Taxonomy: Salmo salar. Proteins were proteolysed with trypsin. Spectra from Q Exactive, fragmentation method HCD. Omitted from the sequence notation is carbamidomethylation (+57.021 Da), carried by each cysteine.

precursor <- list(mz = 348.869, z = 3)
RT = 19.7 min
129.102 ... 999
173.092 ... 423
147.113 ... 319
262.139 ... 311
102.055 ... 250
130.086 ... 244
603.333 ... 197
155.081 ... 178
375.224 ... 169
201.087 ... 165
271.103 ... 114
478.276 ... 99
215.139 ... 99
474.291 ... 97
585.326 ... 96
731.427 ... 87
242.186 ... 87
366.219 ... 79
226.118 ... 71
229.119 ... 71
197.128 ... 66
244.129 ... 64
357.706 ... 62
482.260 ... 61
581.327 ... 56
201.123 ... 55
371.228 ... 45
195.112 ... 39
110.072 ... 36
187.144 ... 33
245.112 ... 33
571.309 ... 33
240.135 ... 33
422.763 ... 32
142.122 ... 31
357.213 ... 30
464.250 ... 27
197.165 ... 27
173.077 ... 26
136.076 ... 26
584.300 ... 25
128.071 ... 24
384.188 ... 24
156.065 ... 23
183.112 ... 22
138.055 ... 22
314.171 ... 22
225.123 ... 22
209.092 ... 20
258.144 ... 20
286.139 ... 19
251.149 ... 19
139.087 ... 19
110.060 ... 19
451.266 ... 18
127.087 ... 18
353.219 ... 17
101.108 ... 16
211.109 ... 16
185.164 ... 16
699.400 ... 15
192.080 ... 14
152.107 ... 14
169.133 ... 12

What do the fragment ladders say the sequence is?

The precursor at m/z 348.869 with charge 3+ has a neutral mass of 1043.585 Da.

We read the y series from the C-terminus, starting from water plus a proton (19.018):
y1 147.113: +128.095 = K
y2 262.139: +115.026 = D
y3 375.224: +113.085 = L/I
y4 474.291: +99.067 = V
y5 603.333: +129.042 = E
y6 731.427: +128.094 = K
From: last y ion; to: whole peptide (MH+); difference: 313.17 = a stretch that the mass alone does not identify

b ladder from the N-terminus, baseline proton = 1.007:
b2 201.087: +200.080 = maybe A + E; order not shown
b3 314.171: +113.084 = L/I
b5 571.309: +257.138 = maybe E + K, or R + T; order not shown

The steps fix <200.080>LKEVLDK, where a mass stands for residues that they leave open. Any L could be I.

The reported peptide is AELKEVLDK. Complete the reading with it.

AE weighs 200.080, for the gap of 200.080.
The whole peptide comes to 1043.586 Da, against 1043.585 measured.

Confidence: 99%
Identified fragments:
imm. K 101.108
imm. E 102.055
y1-18 129.102
y1-17 130.086
y1 147.113
a2 173.092
b2 201.087
internal EV-28 201.123
internal EV-18 211.109
internal EV 229.119
internal KE-18 240.135
internal LK 242.186
y2-18 244.129
y2-17 245.112
internal KE 258.144
y2 262.139
b3 314.171
internal ELK-18 353.219
y3-18 357.213
y6-17^2 357.706
y6^2 366.219
internal ELK 371.228
y3 375.224
y7^2 422.763
y4 474.291
y8-18^2 478.276
b5 571.309
y5-18 585.326
y5 603.333
y6 731.427